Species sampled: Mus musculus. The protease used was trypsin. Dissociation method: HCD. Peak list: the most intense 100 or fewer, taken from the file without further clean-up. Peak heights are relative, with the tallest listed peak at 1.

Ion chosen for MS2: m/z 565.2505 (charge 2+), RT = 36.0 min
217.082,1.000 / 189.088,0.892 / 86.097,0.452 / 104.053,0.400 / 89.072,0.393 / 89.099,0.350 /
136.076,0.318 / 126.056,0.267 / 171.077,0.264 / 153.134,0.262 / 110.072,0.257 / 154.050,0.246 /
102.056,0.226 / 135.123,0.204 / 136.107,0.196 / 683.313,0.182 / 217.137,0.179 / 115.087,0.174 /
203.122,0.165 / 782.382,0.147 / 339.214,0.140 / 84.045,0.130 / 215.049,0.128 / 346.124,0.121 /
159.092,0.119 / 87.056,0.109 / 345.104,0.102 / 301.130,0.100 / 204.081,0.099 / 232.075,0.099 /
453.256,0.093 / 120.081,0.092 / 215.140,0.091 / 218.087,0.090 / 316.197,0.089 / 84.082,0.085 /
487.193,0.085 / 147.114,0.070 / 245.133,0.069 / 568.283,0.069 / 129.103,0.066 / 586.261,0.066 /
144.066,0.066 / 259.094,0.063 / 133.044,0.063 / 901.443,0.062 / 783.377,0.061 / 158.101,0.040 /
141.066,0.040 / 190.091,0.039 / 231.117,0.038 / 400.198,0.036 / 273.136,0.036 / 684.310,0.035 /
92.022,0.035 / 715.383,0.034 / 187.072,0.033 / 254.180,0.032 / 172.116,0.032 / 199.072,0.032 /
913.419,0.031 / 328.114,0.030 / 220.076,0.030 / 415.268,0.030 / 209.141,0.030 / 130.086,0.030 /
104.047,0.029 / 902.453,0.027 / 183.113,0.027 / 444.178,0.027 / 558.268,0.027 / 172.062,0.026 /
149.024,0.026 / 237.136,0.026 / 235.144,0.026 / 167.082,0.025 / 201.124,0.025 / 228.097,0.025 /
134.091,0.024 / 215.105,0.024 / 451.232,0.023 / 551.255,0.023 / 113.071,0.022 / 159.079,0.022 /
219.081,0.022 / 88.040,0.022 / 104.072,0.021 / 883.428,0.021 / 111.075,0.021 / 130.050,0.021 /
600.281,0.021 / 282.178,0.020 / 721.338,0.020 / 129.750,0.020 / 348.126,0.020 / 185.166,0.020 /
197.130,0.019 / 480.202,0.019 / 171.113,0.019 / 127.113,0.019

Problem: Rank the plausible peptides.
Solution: SEMVDDNWK(+6)
Conf.: 99%

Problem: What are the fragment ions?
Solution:
153.13 y1
339.21 y2
453.26 y3
568.28 y4
683.31 y5
782.38 y6
913.42 y7
217.08 b2
348.13 b3
135.12 y1-H2O
136.11 y1-NH3
551.26 y4-NH3
199.07 b2-H2O
189.09 a2
345.10 internal DDN
84.05 imm(E-H2O)
87.06 imm(N)
88.04 imm(D)
102.06 imm(E)
104.05 imm(M)
159.09 imm(W)
190.09 a2 13C
218.09 b2 13C

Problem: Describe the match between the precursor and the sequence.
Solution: The mass error is +1.0 ppm, as the calculated m/z is 565.2499.